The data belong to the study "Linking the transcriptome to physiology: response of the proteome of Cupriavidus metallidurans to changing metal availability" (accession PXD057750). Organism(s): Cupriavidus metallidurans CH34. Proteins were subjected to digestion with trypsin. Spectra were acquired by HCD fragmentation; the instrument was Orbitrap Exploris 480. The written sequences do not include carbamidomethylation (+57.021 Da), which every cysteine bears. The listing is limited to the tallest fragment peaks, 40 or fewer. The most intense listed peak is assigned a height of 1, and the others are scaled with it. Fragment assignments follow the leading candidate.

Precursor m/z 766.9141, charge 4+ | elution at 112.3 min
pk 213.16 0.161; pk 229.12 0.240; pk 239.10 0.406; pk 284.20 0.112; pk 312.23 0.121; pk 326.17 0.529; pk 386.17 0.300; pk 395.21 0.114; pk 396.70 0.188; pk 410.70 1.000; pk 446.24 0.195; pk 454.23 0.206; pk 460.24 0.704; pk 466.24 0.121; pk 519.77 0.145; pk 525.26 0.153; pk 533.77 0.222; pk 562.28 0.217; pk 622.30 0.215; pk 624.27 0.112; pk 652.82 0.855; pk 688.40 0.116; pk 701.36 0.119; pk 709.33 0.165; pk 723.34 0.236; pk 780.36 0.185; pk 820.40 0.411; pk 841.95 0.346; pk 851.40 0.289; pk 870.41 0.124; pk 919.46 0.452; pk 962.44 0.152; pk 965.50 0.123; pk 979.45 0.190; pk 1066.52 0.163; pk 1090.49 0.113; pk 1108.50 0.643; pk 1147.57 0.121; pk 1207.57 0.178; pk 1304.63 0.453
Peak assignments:
- 213.16: b2
- 312.23: b3
- 701.36: y12++
- 841.95: y15++
What it could be:
1. VIVVAEVSDASAQIPLATGPNAQVHWVHR | low, 60%
Precursor neutral mass: 3063.627 Da